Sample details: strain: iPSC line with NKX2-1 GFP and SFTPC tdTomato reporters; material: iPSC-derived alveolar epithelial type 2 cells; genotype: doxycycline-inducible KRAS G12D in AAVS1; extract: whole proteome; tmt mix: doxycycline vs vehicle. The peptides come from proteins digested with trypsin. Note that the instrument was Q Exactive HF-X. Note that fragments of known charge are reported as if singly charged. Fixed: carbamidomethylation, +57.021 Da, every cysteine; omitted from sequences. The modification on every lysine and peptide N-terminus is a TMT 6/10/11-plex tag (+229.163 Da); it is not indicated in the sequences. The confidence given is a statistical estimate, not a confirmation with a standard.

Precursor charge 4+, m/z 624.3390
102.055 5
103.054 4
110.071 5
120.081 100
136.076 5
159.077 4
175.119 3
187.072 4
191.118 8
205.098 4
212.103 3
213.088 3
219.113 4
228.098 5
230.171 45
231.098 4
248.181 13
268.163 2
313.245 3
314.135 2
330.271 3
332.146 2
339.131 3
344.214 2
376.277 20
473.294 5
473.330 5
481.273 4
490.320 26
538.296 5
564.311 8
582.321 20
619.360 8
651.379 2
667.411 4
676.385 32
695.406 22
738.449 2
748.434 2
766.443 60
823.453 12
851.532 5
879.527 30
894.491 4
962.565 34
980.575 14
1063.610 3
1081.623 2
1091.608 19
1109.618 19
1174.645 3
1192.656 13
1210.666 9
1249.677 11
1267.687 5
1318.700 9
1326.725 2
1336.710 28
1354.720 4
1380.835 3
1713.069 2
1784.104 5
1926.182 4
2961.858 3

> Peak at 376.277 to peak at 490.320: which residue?
The peaks are 114.043 apart, matching asparagine (N) with residue mass 114.043.

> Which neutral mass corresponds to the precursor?
The expression (m/z − 1.00728) × 4 evaluates to 2493.327 Da.

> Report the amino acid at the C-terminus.
Lysine, symbol K.

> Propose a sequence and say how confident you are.
NHTLALTETGSVFAFGENK [secure]

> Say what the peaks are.
102.055 is Imm-E; 110.071 is Imm-H; 120.081 is Imm-F; 159.077 is int. TG; 187.072 is int. GE; 191.118 is int. FA-CO; 205.098 is int. FG; 213.088 is int. TE-H2O; 219.113 is int. FA; 230.171 is cleaved tag; 231.098 is int. TE; 314.135 is int. TET-H2O; 332.146 is int. TET; 344.214 is b1; 376.277 is y1; 473.294 is y2-NH3; 481.273 is b2; 490.320 is y2; 564.311 is b3-H2O; 582.321 is b3; 619.360 is y3; 667.411 is a4; 676.385 is y4; 695.406 is b4; 738.449 is a5; 748.434 is b5-H2O; 766.443 is b5; 823.453 is y5; 851.532 is a6; 879.527 is b6; 894.491 is y6; 962.565 is b7-H2O; 980.575 is b7; 1081.623 is a8; 1091.608 is b8-H2O; 1109.618 is b8; 1192.656 is b9-H2O; 1210.666 is b9; 1249.677 is b10-H2O; 1267.687 is b10; 1326.725 is a11; 1336.710 is b11-H2O; 1354.720 is b11

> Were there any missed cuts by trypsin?
There are none.

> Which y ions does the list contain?
y1, y2, y3, y4, y5 and y6.